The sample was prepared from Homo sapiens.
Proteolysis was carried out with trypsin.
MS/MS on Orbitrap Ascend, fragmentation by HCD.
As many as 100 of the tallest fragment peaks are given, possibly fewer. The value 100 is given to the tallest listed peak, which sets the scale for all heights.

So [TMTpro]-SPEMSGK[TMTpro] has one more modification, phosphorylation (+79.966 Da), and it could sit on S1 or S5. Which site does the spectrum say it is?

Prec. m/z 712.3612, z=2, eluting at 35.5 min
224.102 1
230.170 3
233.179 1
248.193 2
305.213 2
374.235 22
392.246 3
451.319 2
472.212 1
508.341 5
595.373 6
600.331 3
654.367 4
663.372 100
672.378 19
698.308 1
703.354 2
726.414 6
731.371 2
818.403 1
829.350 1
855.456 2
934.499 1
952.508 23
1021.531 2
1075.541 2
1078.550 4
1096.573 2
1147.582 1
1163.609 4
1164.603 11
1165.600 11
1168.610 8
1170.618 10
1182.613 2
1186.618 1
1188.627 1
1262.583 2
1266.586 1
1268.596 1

S1 is the modified position, so the peptide reads [TMTpro]-S[Phospho]PEMSGK[TMTpro]. S1 accounts for y3 at 595.373, y4 at 726.414 and y6 at 952.508, which S5 cannot do.

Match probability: 99%
Peak assignments: intact tag 305.21 | y1 451.32 | b1 472.21 | y2 508.34 | y3 595.37 | b3-H3PO4 600.33 | parent-H3PO4^2+ 663.37 | b3 698.31 | parent-H2O^2+ 703.35 | y4 726.41 | b4-H3PO4 731.37 | b5-H3PO4 818.40 | b4 829.35 | y5 855.46 | y6-H2O 934.50 | y6 952.51